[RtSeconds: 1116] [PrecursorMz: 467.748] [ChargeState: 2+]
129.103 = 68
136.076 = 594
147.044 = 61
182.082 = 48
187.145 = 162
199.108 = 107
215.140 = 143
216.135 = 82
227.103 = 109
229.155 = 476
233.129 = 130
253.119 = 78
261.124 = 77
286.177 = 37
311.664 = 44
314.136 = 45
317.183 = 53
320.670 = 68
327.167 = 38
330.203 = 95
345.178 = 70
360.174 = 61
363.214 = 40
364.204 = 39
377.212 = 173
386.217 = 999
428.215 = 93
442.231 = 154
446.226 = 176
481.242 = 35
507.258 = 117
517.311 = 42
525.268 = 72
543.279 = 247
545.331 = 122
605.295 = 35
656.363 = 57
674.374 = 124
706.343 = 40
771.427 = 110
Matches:
- YPESKTPL: 99%
Modified residues: none; Explained intensity: 77%; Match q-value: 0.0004; Protein's organism: Homo sapiens; Measured neutral mass: 933.481 Da
Peak labels:
imm(Y): 136.08
int. TP: 199.11
int. SK: 216.14
int. PE: 227.10
y2: 229.16
a2: 233.13
b2: 261.12
int. PES: 314.14
int. SKT: 317.18
int. ESK-18: 327.17
y3: 330.20
int. ESK: 345.18
y7-18^2+: 377.21
y7^2+: 386.22
int. PESK: 442.23
int. ESKT: 446.23
int. PESKT: 543.28
y5: 545.33
b5: 605.30
y6-18: 656.36
y6: 674.37
b6: 706.34
y7: 771.43

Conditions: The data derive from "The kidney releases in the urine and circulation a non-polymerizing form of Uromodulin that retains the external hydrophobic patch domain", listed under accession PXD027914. Source organism: Homo sapiens. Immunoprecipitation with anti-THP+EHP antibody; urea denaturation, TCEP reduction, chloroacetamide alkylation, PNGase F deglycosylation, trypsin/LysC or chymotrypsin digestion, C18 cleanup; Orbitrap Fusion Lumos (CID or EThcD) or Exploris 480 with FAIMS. Experimental condition: method: Orbitrap Fusion Lumos, chymotrypsin digest, EThcD. Digestion was done with chymotrypsin. The fragments were produced by HCD.